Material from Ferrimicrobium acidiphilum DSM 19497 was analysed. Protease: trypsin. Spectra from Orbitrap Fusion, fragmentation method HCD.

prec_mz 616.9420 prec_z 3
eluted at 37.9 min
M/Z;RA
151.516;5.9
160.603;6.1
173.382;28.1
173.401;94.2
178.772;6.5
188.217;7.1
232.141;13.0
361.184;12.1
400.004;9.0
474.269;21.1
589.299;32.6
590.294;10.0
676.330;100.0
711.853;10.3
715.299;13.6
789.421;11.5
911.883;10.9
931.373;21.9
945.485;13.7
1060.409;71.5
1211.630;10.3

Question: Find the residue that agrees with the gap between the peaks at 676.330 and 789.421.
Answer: Here the gap is 113.091, a match for leucine or isoleucine (L/I) with its residue mass of 113.084.

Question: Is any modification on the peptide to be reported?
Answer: No modifications to list.

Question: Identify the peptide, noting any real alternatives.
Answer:
1. MDMHTVTDELSDLEGR	very strong

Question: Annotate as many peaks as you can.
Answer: 232.14 y2; 361.18 y3; 474.27 y4; 589.30 y5; 676.33 y6; 789.42 y7; 715.30 b6; 931.37 b8; 1060.41 b9